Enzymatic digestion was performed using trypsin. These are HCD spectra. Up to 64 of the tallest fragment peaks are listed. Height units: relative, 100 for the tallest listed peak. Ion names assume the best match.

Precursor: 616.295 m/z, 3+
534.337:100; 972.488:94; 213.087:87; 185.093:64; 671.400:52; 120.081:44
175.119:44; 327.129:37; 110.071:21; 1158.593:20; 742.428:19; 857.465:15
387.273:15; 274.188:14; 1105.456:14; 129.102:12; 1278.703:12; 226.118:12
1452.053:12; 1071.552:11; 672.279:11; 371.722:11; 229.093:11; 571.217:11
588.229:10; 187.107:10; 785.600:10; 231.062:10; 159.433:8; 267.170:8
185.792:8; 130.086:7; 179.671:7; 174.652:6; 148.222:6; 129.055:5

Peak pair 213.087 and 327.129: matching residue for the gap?
The separation is 114.042, consistent with asparagine (N) at residue mass 114.043.

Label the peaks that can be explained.
y1+ at 175.119, y2+ at 274.188, y3+ at 387.273, y4+ at 534.337, y5+ at 671.400, y6+ at 742.428, y6++ at 371.722, y7+ at 857.465, y8+ at 972.488, y9+ at 1071.552, y10+ at 1158.593, b2+ at 213.087, b3+ at 327.129, b11+ at 1105.456, b6-NH3+ at 571.217, a2+ at 185.093, internal-SV at 187.107, internal-NGG at 229.093, internal-DD at 231.062, imm H at 110.071, imm F at 120.081

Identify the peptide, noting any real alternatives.
PDNGGFTSVDDAHFLVR - confident, 99%

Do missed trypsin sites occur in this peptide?
No missed cleavages.

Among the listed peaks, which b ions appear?
b2, b3 and b11.